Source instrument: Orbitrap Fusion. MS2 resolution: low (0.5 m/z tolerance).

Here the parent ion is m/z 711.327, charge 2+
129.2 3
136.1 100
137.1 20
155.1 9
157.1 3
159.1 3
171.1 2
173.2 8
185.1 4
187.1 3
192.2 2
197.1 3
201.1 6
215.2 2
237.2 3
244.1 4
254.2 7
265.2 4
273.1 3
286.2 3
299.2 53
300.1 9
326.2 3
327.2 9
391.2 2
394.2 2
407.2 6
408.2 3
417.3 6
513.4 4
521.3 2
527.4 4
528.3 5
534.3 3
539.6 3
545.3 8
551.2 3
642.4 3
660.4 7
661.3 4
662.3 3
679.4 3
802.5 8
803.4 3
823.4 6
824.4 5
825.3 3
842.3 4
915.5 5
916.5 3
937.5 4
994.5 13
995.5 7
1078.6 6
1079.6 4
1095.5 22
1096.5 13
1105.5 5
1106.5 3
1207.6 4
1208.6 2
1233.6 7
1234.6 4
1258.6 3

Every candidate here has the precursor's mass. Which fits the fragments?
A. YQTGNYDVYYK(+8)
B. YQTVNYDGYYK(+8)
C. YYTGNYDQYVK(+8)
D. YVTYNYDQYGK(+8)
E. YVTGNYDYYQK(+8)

YYTGNYDQYVK(+8), candidate C. In terms of matched b and y ions, the counts are 3 for A, 3 for B, 11 for C, 4 for D and 2 for E.

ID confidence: 99%
Peaks accounted for: 155.1: y1; 237.2: y2-NH3; 254.2: y2; 299.2: a2; 327.2: b2; 417.3: y3; 527.4: y4-H2O; 528.3: y4-NH3; 545.3: y4; 642.4: y5-H2O; 660.4: y5; 823.4: y6; 937.5: y7; 994.5: y8; 995.5: y8 iso1; 1078.6: y9-NH3; 1079.6: y9-NH3 iso1; 1095.5: y9; 1096.5: y9 iso1; 1258.6: y10